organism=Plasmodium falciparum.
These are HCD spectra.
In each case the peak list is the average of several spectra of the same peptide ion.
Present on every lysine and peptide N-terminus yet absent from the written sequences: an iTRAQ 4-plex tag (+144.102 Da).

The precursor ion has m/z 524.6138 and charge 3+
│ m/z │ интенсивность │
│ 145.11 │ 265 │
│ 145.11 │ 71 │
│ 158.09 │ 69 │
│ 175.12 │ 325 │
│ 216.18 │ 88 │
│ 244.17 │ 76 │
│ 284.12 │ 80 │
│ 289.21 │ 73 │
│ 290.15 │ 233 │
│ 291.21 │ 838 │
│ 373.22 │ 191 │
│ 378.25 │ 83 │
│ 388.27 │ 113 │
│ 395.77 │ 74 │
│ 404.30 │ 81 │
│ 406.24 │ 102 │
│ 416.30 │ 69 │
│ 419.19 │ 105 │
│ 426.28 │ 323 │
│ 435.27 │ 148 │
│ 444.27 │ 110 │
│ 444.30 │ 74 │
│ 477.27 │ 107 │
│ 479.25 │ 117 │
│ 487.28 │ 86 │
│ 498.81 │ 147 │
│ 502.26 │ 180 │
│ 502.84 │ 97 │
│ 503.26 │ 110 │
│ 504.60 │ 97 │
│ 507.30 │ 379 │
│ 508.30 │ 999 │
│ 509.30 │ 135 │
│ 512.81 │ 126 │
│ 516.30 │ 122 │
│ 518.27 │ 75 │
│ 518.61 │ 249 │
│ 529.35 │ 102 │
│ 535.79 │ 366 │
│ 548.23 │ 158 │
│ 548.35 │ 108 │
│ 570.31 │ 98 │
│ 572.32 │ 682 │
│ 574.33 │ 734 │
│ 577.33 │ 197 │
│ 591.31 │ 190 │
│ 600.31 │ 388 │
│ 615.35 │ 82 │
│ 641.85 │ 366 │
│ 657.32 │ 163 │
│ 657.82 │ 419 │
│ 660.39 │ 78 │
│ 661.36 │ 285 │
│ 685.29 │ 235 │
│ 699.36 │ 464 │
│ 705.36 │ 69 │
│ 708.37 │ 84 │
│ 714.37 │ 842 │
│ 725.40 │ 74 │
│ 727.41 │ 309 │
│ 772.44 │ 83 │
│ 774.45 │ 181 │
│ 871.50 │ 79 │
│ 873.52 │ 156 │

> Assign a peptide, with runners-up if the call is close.
IDEIKHEEDR [0.99]

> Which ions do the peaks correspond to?
whole tag: 145.11
y1-NH3: 158.09
y1: 175.12
y2: 290.15
b2: 373.22
y3: 419.19
b5-H2O^2: 435.27
b5^2: 444.27
y6^2: 479.25
b3: 502.26
b3 M+1: 503.26
b6^2: 512.81
p-H2O^3: 518.61
y7^2: 535.79
y4: 548.23
b7^2: 577.33
y8-H2O^2: 591.31
y8^2: 600.31
b4: 615.35
b8^2: 641.85
y9^2: 657.82
y5: 685.29
b9^2: 699.36